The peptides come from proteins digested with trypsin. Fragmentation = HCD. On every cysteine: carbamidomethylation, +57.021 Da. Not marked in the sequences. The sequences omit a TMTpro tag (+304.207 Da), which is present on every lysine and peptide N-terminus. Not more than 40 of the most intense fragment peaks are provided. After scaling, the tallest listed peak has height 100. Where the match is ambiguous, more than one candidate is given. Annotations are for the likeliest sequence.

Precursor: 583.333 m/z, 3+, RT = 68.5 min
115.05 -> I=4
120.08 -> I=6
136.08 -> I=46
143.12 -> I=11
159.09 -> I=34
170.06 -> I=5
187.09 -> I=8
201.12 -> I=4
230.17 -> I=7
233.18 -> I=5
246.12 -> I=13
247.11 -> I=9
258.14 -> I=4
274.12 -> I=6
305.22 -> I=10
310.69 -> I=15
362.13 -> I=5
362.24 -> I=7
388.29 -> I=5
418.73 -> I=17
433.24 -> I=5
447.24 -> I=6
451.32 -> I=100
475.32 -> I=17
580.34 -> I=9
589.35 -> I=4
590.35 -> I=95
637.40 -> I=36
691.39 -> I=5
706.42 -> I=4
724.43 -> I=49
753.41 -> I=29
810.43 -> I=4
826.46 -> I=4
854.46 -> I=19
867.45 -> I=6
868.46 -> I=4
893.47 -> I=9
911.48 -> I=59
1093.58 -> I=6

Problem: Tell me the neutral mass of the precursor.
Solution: 1746.977 Da. Working: subtract the proton mass 1.00728 from the m/z, then multiply by 3.

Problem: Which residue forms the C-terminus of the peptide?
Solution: K, that is, lysine.

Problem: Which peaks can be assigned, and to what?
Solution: 136.08 imm Y | 159.09 imm W | 201.12 internal IS | 246.12 internal SW-CO | 258.14 internal GIS | 274.12 internal SW | 305.22 intact tag | 310.69 y2-NH3^2 | 362.24 b1 | 451.32 y1 | 475.32 b2 | 590.35 b3 | 637.40 y2 | 706.42 y3-H2O | 724.43 y3 | 753.41 b4 | 826.46 a5 | 854.46 b5 | 893.47 b6-H2O | 911.48 b6 | 1093.58 b8-H2O

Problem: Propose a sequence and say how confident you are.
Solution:
1. GLDYTGISWK (confidence 99%)

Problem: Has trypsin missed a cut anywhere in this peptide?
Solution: Zero.